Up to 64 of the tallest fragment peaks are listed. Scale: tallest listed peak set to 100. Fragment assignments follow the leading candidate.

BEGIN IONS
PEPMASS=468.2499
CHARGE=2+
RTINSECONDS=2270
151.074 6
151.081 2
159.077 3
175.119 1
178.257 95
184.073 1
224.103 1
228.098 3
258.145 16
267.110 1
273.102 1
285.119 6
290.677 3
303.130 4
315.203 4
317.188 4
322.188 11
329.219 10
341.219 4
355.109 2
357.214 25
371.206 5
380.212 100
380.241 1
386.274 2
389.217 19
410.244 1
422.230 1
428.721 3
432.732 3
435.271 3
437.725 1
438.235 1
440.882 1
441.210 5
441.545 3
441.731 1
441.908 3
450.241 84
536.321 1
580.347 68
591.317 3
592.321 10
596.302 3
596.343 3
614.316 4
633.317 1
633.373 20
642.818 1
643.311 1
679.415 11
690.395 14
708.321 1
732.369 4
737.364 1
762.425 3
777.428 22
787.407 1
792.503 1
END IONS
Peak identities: y1 +R at 175.119; y2 +F at 322.188; y3 +L at 435.271; y4 +T at 536.321; y5 +P at 633.373; y5++ at 317.188; y6 +G at 690.395; y7 +S at 777.428; y7++ at 389.217; y8++ +S at 432.732; b2 +AS at 159.077; b4 +SG at 303.130; b7 +PTL at 614.316; y7-H2O++ at 380.212; b3-H2O at 228.098; b4-H2O at 285.119; b7-H2O at 596.302
Rank 1: ASSGPTLFR, near certain, 99%
Formula: C41H66N12O13; Calculated mass: 934.4872 Da; Mass error: -2.1 ppm; Matched intensity: 36%; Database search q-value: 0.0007; Protein's organism: Homo sapiens; Order not fixed by the main ion series: none

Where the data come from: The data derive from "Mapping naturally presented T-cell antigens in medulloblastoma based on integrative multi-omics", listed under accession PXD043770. The sample analysed here came from Homo sapiens. The samples were not digested with a protease. Measured on Orbitrap Fusion Lumos (CID).